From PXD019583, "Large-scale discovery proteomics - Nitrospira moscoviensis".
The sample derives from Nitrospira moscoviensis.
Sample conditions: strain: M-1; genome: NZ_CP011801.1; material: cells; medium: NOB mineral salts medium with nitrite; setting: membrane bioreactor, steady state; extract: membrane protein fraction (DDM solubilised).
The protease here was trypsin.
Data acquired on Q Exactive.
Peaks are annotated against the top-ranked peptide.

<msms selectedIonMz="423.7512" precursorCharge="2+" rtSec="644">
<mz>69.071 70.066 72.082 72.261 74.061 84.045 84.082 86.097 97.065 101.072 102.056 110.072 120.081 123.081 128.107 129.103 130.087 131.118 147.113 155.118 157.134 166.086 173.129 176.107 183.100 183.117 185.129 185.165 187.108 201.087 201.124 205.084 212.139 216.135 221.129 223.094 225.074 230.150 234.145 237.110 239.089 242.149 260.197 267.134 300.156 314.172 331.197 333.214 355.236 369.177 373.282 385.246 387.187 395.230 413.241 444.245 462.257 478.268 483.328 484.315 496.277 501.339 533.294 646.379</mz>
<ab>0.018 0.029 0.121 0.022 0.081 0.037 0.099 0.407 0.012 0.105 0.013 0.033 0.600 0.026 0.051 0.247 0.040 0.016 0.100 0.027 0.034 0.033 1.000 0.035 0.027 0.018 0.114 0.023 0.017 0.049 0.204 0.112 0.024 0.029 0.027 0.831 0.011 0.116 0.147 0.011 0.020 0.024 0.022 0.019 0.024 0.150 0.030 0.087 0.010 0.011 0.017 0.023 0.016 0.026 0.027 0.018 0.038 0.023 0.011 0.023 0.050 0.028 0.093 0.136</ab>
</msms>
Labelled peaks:
* 173.13 = a2
* 86.10 = L/I immonium
* 129.10 = y1-H2O
* 201.12 = b2
* 314.17 = int IAE
* 234.15 = y2
* 646.38 = y6
* 72.08 = V immonium
* 185.13 = int IA
* 147.11 = y1
* 84.08 = K-NH3 immonium
* 533.29 = y5
* 333.21 = y3
* 74.06 = a1
* 496.28 = b5-H2O
* 201.09 = int AE
* 130.09 = y1-NH3
* 462.26 = y4
* 84.05 = E-H2O immonium
* 157.13 = int IA-CO
* 216.14 = y2-H2O
* 413.24 = int VIAE
* 300.16 = int AEV
* 385.25 = b4
* 444.25 = y4-H2O
* 187.11 = int VS
* 387.19 = int AEVS
* 102.06 = E immonium
Call: TVIAEVSK - near certain, 99%
Backbone bonds with an ion: 6 of 7 | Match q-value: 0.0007 | Organism: Nitrospira moscoviensis | Residues the ladder does not order: T1-V2